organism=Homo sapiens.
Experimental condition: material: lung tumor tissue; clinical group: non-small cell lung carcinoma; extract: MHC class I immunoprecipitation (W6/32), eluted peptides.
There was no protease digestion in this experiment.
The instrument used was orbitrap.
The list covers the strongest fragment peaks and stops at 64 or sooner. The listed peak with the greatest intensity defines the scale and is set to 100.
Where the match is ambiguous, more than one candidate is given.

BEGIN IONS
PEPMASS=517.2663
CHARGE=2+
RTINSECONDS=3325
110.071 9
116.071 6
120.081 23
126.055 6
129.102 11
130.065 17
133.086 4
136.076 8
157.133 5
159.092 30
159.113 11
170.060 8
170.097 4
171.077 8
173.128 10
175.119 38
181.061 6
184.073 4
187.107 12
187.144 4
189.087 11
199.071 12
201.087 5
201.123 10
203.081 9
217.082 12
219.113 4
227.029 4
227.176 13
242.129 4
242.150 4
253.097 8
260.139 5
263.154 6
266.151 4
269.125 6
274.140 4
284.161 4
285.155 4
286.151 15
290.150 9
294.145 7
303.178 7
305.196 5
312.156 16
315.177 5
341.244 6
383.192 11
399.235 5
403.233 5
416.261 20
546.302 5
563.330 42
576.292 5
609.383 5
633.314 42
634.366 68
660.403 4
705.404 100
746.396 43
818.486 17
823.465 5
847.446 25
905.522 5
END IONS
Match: WTLGGMVNR
Estimated confidence: firm, 99%
Modifications: none
Monoisotopic mass: 1032.5175 Da
Matched intensity: 23%
Cleavages seen: 6 of 8
Protein: SH3 and PX domain-containing protein 2A (SH3PXD2A, Q5TCZ1)
Protein positions: 255-263
Organism: Homo sapiens
Observed mass: 1032.518 Da
What each peak is: 175.12 [y1], 260.14 [y4++], 576.29 [y5], 633.31 [y6], 746.40 [y7], 847.45 [y8], 159.09 [W immonium]
Probably co-isolated: ESIAAFIQR (2+), giving 217.08 [b2], 303.18 [y2], 416.26 [y3], 563.33 [y4], 634.37 [y5], 705.40 [y6], 818.49 [y7], 905.52 [y8]